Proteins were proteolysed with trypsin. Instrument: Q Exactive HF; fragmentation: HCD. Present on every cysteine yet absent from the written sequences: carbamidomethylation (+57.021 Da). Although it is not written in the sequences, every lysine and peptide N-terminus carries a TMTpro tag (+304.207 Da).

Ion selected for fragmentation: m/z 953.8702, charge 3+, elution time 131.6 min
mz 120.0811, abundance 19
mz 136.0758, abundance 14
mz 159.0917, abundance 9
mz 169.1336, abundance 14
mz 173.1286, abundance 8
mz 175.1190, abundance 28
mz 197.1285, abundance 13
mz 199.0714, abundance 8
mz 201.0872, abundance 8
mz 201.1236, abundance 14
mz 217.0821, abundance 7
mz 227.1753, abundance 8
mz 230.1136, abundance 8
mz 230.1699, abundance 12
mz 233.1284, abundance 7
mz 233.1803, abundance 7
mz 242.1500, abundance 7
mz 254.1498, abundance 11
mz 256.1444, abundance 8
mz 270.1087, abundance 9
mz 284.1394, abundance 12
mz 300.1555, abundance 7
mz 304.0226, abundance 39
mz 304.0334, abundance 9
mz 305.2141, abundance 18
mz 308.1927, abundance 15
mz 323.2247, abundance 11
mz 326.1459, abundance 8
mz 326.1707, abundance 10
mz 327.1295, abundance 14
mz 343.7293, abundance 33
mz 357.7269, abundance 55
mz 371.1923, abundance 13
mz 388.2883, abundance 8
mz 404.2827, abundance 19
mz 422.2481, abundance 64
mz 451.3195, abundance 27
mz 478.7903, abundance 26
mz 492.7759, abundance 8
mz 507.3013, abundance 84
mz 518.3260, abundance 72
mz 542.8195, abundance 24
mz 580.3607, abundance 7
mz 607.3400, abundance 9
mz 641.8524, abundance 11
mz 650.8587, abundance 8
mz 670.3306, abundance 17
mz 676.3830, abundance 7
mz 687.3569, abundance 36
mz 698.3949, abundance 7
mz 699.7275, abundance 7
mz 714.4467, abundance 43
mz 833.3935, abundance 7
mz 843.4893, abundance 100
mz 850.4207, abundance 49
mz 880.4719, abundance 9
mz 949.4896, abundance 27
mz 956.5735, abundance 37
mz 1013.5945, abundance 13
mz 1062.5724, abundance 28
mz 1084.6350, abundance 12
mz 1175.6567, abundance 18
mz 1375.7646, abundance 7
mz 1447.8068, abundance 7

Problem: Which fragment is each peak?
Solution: y1 175.1190, y5 687.3569, y6 850.4207, y7 949.4896, y8 1062.5724, y9 1175.6567, y11 1375.7646, b1 404.2827, b2 518.3260, b4 714.4467, b5 843.4893, b6 956.5735, b7 1013.5945, b8 1084.6350, y5-17 670.3306, y6-17 833.3935, internal PV-28 169.1336, internal SL-28 173.1286, internal PV 197.1285, internal ES-18 199.0714, internal AE 201.0872, internal SL 201.1236, internal ES 217.0821, internal LL 227.1753, internal TQ 230.1136, internal IGA 242.1500, internal PW-28 256.1444, internal PW 284.1394, internal EIG 300.1555, internal PVE 326.1707, internal EIGA 371.1923, immonium Y 136.0758, immonium W 159.0917, intact tag 305.2141

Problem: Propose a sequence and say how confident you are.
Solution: VNPVEIGAESLASLLIVYPWTQR [0.99]